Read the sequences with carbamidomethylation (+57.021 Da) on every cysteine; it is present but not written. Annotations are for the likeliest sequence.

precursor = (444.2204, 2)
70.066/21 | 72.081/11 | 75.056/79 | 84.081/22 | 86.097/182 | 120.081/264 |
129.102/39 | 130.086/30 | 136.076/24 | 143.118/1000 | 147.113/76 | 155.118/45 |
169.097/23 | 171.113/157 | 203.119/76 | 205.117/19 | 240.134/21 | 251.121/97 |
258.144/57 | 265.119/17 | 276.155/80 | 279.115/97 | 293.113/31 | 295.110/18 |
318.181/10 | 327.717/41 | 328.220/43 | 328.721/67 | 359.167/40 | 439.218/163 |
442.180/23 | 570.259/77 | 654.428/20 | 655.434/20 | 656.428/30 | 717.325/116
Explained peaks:
- 147.11: y(1)
- 276.16: y(2)
- 439.22: y(3)
- 570.26: y(4)
- 717.33: y(5)
- 359.17: y(5) 2+
- 171.11: b(2)
- 318.18: b(3)
- 129.10: y(1)-H2O
- 130.09: y(1)-NH3
- 258.14: y(2)-H2O
- 143.12: a(2)
- 251.12: FM-CO internal
- 265.12: YE-CO internal
- 279.12: FM internal
- 293.11: YE internal
- 295.11: MY internal
- 442.18: FMY internal
- 84.08: immonium K-NH3
- 86.10: immonium L/I
- 120.08: immonium F
- 136.08: immonium Y
ID: GIFMYEK
Match confidence: 99%
Lower-ranked matches: none close
Modifications: none
Calculated mass: 886.4259 Da
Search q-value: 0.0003
From protein: Trifunctional enzyme subunit alpha, mitochondrial (PSYICH_LOCUS4018, A0A9P0CMP8)
Location: 630-636
Species: Psylliodes chrysocephalus

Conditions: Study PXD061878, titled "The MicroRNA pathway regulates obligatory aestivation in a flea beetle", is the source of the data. The sample material stems from Psylliodes chrysocephalus. Sample conditions: material: whole body, adult females (pool of 4). The peptides result from digestion with trypsin. Precursors were fragmented using HCD; instrument: Q Exactive.